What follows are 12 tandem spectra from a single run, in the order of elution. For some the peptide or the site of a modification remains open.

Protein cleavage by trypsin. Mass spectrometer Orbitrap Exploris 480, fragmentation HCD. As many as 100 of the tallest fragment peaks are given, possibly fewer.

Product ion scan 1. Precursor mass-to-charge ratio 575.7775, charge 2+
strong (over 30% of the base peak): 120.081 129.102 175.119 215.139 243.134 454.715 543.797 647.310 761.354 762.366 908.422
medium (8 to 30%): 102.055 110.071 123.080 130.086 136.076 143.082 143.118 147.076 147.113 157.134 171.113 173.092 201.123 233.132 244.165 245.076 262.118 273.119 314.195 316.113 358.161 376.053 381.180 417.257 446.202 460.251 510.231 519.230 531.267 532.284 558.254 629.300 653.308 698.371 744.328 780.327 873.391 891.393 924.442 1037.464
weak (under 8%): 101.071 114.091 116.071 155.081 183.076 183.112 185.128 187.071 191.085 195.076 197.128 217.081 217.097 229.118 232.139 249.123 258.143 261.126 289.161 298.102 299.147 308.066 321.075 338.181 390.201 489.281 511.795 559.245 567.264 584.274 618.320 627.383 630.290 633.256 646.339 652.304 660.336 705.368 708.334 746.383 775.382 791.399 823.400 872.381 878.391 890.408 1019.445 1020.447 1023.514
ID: LEFNN(deam)DNRK [0.98]
PTMs: deamidation on N5
Fragment matches:
147.113 → y1
417.257 → y3
532.284 → y4
647.310 → y5
761.354 → y6
381.180 → y6(2+)
908.422 → y7
454.715 → y7(2+)
1037.464 → y8
243.134 → b2
390.201 → b3
129.102 → y1-H2O
130.086 → y1-NH3
629.300 → y5-H2O
630.290 → y5-NH3
744.328 → y6-NH3
890.408 → y7-H2O
891.393 → y7-NH3
446.202 → y7-NH3(2+)
1019.445 → y8-H2O
1020.447 → y8-NH3
510.231 → y8-H2O(2+)
215.139 → a2
567.264 → p-NH3(2+)
262.118 → FN internal
102.055 → imm E
120.081 → imm F

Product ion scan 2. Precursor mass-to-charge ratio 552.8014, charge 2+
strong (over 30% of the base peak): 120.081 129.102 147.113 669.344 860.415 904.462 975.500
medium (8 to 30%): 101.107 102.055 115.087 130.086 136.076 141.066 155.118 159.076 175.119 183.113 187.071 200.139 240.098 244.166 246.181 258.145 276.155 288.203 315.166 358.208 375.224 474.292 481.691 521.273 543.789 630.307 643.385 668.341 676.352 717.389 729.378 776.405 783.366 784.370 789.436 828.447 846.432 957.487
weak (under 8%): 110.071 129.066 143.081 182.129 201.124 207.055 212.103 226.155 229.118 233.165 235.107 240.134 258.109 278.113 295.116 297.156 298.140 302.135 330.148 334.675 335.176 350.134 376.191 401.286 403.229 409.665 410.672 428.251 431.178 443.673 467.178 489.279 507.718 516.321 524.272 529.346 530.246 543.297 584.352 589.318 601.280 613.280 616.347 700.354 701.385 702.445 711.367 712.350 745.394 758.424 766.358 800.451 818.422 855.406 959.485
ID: KADLSDVVEK isolated at M+1 [0.99]
PTMs: none
Organism: Streptomyces albidoflavus
Fragment matches:
147.113 → y1
276.155 → y2
375.224 → y3
474.292 → y4
589.318 → y5
676.352 → y6
789.436 → y7
904.462 → y8
975.500 → y9
200.139 → b2
315.166 → b3
428.251 → b4
258.145 → b5(2+)
630.307 → b6
729.378 → b7
828.447 → b8
957.487 → b9
129.102 → y1-H2O
130.086 → y1-NH3
182.129 → b2-H2O
183.113 → b2-NH3
297.156 → b3-H2O
298.140 → b3-NH3
613.280 → b6-NH3
711.367 → b7-H2O
712.350 → b7-NH3
101.107 → a1
701.385 → a7
800.451 → a8
543.297 → p-H2O(2+)
543.789 → p-NH3(2+)
302.135 → SDV internal
431.178 → DLSD internal
102.055 → imm E

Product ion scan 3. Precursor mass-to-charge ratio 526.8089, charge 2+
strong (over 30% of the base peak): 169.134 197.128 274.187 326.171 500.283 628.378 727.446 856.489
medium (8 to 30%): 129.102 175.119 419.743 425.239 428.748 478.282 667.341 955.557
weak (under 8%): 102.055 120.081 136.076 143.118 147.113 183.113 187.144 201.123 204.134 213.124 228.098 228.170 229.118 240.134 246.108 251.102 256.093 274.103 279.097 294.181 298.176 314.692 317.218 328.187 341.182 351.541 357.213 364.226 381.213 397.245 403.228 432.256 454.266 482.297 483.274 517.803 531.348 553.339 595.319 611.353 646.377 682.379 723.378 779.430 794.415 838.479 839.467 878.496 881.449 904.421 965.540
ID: PVEVKPEVR [0.99]
PTMs: none
Fragment matches:
175.119 → y1
274.187 → y2
403.228 → y3
500.283 → y4
628.378 → y5
314.692 → y5(2+)
727.446 → y6
364.226 → y6(2+)
856.489 → y7
428.748 → y7(2+)
955.557 → y8
478.282 → y8(2+)
197.128 → b2
326.171 → b3
425.239 → b4
553.339 → b5
779.430 → b7
878.496 → b8
611.353 → y5-NH3
838.479 → y7-H2O
839.467 → y7-NH3
419.743 → y7-H2O(2+)
381.213 → b7-H2O(2+)
169.134 → a2
298.176 → a3
397.245 → a4
517.803 → p-H2O(2+)
201.123 → VE-CO internal
228.170 → VK internal
229.118 → VE internal
328.187 → VEV internal
357.213 → EVK internal
454.266 → EVKP internal
102.055 → imm E

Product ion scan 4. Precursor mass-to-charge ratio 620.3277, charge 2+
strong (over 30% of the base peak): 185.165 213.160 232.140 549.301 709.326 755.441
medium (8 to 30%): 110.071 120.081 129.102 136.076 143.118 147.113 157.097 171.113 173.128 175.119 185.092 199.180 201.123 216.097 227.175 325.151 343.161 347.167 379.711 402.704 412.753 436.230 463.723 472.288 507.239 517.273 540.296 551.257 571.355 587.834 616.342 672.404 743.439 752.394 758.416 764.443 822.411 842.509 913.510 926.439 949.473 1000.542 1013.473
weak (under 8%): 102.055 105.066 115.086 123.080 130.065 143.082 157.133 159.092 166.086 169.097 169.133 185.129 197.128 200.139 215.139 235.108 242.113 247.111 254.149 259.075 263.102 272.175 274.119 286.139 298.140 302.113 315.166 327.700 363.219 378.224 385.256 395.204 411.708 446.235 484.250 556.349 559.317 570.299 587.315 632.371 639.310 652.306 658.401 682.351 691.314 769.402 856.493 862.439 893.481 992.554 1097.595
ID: VM(ox)VEHEILPR isolated at M+1 [0.65]; something else [0.35]
Fragment matches:
175.119 → y1
272.175 → y2
385.256 → y3
764.443 → y6
893.481 → y7
992.554 → y8
570.299 → y9(2+)
247.111 → b2
484.250 → b8(2+)
949.473 → b8-H2O
1000.542 → b9-CH4SO
587.834 → p-CH4SO(2+)
102.055 → imm E
110.071 → imm H

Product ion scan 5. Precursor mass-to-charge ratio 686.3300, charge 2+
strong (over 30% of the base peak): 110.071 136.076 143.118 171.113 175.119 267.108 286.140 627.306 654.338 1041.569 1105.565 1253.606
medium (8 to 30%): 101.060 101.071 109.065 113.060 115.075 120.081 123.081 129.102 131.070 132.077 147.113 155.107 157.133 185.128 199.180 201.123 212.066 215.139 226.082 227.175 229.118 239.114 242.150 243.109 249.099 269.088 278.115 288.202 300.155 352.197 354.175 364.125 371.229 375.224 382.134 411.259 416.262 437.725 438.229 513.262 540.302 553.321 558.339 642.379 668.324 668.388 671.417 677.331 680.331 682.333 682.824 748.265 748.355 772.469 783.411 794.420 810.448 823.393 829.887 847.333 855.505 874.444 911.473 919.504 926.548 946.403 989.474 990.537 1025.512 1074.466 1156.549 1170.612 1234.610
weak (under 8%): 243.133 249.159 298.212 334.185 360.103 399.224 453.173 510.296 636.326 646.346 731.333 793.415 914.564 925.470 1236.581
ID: HEDSMTLAQALR [0.90]
PTMs: none
Organism: Streptomyces albidoflavus
Fragment matches:
175.119 → y1
288.202 → y2
558.339 → y5
671.417 → y6
772.469 → y7
990.537 → y9
1105.565 → y10
1234.610 → y11
267.108 → b2
382.134 → b3
249.099 → b2-H2O
364.125 → b3-H2O
239.114 → a2
677.331 → p-H2O(2+)
101.071 → imm Q
110.071 → imm H

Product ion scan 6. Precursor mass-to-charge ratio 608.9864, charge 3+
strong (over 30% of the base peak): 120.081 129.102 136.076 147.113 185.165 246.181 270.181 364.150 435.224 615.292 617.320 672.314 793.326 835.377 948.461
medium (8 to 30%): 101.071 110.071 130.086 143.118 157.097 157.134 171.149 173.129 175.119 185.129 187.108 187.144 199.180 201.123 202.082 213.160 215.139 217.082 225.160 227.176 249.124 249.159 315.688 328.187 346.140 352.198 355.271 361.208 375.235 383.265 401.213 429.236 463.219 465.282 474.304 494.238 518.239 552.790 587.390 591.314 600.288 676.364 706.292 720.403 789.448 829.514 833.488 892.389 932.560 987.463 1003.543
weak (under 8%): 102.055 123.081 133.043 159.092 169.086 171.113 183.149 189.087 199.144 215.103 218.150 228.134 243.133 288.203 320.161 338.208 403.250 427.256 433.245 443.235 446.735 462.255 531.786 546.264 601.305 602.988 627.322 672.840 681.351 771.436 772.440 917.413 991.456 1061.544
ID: LTHLPTGIVVSC(cam)QNER isolated at M+1 [0.90]
PTMs: carbamidomethylation on C12
Organism: Streptomyces albidoflavus
Fragment matches:
175.119 → y1
546.264 → y4
706.292 → y5
793.326 → y6
892.389 → y7
991.456 → y8
215.139 → b2
352.198 → b3
465.282 → b4
720.403 → b7
833.488 → b8
932.560 → b9
187.144 → a2
101.071 → imm Q
102.055 → imm E
110.071 → imm H
133.043 → imm C(cam)

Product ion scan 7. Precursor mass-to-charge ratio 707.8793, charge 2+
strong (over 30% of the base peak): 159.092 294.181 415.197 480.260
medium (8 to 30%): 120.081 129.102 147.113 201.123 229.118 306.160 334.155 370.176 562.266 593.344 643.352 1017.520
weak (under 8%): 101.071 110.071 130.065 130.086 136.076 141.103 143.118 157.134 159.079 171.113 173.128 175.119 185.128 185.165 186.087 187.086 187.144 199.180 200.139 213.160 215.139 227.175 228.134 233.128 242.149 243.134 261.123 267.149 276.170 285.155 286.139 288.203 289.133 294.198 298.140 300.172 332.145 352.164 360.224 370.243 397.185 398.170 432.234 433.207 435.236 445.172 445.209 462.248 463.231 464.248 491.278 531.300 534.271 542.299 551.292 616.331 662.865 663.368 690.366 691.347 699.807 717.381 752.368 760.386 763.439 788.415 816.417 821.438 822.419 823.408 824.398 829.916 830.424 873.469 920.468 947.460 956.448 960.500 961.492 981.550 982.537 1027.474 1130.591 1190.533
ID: VANLGSLGDQ(deam)VNVK [0.80]; something else [0.20]
Fragment matches:
147.113 → y1
360.224 → y3
760.386 → y7
873.469 → y8
960.500 → y9
1017.520 → y10
171.113 → b2
285.155 → b3
129.102 → y1-H2O
130.086 → y1-NH3
143.118 → a2

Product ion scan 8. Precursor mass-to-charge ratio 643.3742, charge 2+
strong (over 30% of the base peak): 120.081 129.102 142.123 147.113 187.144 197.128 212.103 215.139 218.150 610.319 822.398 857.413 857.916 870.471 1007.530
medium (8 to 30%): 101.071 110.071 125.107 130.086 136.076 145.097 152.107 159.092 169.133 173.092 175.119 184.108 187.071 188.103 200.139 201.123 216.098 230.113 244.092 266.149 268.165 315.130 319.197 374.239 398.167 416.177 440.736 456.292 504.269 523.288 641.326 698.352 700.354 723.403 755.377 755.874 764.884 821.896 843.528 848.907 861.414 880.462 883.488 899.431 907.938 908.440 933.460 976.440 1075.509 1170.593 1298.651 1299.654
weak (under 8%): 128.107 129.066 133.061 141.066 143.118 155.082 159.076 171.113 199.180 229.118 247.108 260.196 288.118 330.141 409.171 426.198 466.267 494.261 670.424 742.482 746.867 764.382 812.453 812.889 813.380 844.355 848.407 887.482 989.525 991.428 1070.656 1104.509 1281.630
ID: NTNITGVIVNKL [0.75]; something else [0.25]
Fragment matches:
260.196 → y2
374.239 → y3
742.482 → y7
843.528 → y8
1070.656 → y10
216.098 → b2
330.141 → b3
426.198 → b4-NH3
188.103 → a2

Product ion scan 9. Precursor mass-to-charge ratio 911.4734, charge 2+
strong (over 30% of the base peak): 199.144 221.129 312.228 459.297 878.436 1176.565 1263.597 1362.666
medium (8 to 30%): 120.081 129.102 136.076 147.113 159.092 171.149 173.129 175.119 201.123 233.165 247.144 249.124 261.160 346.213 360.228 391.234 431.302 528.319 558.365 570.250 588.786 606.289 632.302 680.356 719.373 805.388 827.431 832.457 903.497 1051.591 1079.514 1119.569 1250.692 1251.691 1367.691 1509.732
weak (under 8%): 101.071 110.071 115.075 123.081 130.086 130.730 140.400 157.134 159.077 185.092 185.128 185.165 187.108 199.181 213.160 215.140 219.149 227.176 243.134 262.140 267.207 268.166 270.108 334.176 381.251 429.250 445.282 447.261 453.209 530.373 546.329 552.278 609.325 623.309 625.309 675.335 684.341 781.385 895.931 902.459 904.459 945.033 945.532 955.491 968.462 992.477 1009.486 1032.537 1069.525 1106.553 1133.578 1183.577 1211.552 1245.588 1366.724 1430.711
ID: VVLFVSPSNPTGAVYDR isolated at M+1 [0.90]
PTMs: none
Fragment matches:
175.119 → y1
453.209 → y3
552.278 → y4
623.309 → y5
781.385 → y7
878.436 → y8
992.477 → y9
1079.514 → y10
1176.565 → y11
588.786 → y11(2+)
1263.597 → y12
632.302 → y12(2+)
1362.666 → y13
1509.732 → y14
199.144 → b2
312.228 → b3
459.297 → b4
558.365 → b5
606.289 → y5-NH3
1245.588 → y12-H2O
171.149 → a2
431.302 → a4
530.373 → a5
902.459 → p-NH3(2+)
159.077 → TG internal
185.092 → SP internal
185.165 → VL-CO internal
187.108 → VS internal
213.160 → VL internal
219.149 → FV-CO internal
233.165 → LF-CO internal
247.144 → FV internal
261.160 → LF internal
334.176 → FVS internal
360.228 → VLF internal
447.261 → LFVS internal
120.081 → imm F
136.076 → imm Y

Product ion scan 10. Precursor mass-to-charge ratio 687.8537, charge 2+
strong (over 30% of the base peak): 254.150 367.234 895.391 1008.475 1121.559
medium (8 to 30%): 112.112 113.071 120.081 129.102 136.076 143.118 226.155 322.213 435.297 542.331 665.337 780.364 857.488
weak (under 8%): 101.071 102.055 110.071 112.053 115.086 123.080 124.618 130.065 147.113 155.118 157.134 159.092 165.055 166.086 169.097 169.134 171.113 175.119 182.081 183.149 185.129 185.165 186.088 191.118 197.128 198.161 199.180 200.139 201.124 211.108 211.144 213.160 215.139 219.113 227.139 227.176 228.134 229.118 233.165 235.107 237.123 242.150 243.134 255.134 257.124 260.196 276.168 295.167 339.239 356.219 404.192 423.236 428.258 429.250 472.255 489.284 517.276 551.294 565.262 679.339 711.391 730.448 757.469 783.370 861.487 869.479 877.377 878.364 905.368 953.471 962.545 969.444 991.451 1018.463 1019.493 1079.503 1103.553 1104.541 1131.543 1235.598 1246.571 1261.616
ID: (+26)-INLLDDNQFTR [0.65]; something else [0.35]
Fragment matches:
175.119 → y1
276.168 → y2
423.236 → y3
551.294 → y4
665.337 → y5
780.364 → y6
895.391 → y7
1008.475 → y8
1121.559 → y9
1235.598 → y10
254.150 → b2
367.234 → b3
877.377 → y7-H2O
878.364 → y7-NH3
991.451 → y8-NH3
1103.553 → y9-H2O
1104.541 → y9-NH3
237.123 → b2-NH3
112.112 → a1
226.155 → a2
339.239 → a3
679.339 → p-NH3(2+)
199.180 → LL-CO internal
200.139 → NL-CO internal
201.124 → LD-CO internal
227.176 → LL internal
228.134 → NL internal
229.118 → LD internal
101.071 → imm Q
120.081 → imm F

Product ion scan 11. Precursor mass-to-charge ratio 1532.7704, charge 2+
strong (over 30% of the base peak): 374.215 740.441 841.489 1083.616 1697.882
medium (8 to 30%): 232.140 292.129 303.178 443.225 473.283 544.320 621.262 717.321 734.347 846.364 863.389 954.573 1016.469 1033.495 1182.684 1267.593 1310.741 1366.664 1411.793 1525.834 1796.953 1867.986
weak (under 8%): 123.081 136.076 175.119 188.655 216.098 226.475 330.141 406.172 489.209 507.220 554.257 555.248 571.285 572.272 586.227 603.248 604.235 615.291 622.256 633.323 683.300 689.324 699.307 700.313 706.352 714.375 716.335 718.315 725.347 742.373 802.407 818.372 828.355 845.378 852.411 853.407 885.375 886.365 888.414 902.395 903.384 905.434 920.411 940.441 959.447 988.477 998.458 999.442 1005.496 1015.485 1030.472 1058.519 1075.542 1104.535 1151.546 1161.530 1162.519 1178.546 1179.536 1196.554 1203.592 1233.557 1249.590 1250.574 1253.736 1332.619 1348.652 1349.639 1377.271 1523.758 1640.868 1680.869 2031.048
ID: YQNTNIEGIYAVGDNTGAVELTPVAVAAGR isolated at M+1 [0.95]
PTMs: none
Fragment matches:
175.119 → y1
232.140 → y2
303.178 → y3
374.215 → y4
473.283 → y5
544.320 → y6
740.441 → y8
841.489 → y9
954.573 → y10
1083.616 → y11
1182.684 → y12
1310.741 → y14
1411.793 → y15
1525.834 → y16
1640.868 → y17
1697.882 → y18
1796.953 → y19
1867.986 → y20
2031.048 → y21
292.129 → b2
406.172 → b3
507.220 → b4
621.262 → b5
734.347 → b6
863.389 → b7
920.411 → b8
1033.495 → b9
1196.554 → b10
1267.593 → b11
1366.664 → b12
1680.869 → y18-NH3
489.209 → b4-H2O
603.248 → b5-H2O
604.235 → b5-NH3
716.335 → b6-H2O
717.321 → b6-NH3
845.378 → b7-H2O
846.364 → b7-NH3
902.395 → b8-H2O
903.384 → b8-NH3
1015.485 → b9-H2O
1016.469 → b9-NH3
1178.546 → b10-H2O
1179.536 → b10-NH3
1249.590 → b11-H2O
1250.574 → b11-NH3
1348.652 → b12-H2O
1349.639 → b12-NH3
706.352 → a6
1005.496 → a9
1523.758 → p-NH3(2+)
216.098 → NT internal
330.141 → NTN internal
443.225 → NTNI internal
136.076 → imm Y

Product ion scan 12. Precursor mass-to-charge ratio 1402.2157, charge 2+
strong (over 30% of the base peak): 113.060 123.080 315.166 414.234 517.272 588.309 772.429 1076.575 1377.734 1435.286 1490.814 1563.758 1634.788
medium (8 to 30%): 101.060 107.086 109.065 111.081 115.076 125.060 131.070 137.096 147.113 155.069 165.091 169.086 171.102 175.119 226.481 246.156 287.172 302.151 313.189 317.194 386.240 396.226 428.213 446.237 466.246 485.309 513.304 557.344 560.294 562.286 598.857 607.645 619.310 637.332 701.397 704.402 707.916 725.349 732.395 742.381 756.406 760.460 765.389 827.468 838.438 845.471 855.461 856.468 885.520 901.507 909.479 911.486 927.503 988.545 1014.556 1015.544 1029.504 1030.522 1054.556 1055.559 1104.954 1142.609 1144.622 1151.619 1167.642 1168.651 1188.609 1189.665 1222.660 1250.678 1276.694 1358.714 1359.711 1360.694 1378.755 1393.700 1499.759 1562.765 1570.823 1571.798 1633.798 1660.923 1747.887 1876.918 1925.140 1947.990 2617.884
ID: SGGLVVNDIAQLAGM(ox)SEQEIALAAEAAR isolated at M+3 [0.99]
PTMs: oxidation on M15
Fragment matches:
175.119 → y1
246.156 → y2
317.194 → y3
446.237 → y4
517.272 → y5
588.309 → y6
701.397 → y7
772.429 → y8
885.520 → y9
1014.556 → y10
1142.609 → y11
1358.714 → y13
1562.765 → y15
1633.798 → y16
315.166 → b4
414.234 → b5
513.304 → b6
742.381 → b8
855.461 → b9
1054.556 → b11
1167.642 → b12
396.226 → b5-H2O
725.349 → b8-NH3
838.438 → b9-NH3
909.479 → b10-NH3
287.172 → a4
386.240 → a5
485.309 → a6
827.468 → a9
313.189 → VVN internal
428.213 → VVND internal
856.468 → b9+i
1055.559 → b11+i
1168.651 → b12+i
1359.711 → y13+i
1563.758 → y15+i
1634.788 → y16+i